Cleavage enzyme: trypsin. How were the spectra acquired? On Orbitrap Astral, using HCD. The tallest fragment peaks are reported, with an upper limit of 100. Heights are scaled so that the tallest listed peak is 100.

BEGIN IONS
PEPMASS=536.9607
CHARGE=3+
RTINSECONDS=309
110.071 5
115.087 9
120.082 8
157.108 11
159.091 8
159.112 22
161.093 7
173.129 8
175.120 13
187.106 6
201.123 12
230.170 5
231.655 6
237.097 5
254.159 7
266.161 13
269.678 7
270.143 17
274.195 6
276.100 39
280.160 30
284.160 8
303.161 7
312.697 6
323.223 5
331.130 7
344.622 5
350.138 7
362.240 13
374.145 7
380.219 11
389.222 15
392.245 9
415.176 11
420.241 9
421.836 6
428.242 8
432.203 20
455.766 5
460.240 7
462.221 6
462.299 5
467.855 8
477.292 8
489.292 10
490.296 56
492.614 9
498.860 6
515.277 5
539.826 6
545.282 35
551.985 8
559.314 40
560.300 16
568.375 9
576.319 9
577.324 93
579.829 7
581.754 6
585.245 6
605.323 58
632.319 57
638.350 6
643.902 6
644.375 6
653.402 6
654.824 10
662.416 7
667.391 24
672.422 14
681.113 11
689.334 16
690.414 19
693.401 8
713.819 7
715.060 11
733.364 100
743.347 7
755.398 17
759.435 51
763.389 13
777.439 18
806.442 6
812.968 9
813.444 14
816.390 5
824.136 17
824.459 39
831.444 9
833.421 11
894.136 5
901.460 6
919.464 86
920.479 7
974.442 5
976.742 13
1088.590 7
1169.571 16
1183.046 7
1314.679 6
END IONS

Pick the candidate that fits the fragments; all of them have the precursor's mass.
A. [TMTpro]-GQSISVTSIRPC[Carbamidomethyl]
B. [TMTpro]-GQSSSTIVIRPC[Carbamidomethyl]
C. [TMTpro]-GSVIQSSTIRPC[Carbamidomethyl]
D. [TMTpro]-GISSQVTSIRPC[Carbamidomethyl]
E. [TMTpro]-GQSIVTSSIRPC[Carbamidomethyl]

A, sequence [TMTpro]-GQSISVTSIRPC[Carbamidomethyl].

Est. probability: 0.99
Ions assigned: y6 (733.364), b3 (577.324), y8 (919.464), y5 (632.319), b2 (490.296), b5-18 (759.435), b3-18 (559.314), y2 (276.100), y4 (545.282), b10(2+) (667.391), int SV-28 (159.112), y3 (432.203), b4 (690.414), b5 (777.439), y10(2+) (560.300), b1 (362.240), int SI (201.123), y3-17 (415.176), int SI-28 (173.129), int RP (254.159), y8(2+) (460.240), a4 (662.416), y8-18 (901.460), int SV (187.106), a2 (462.299)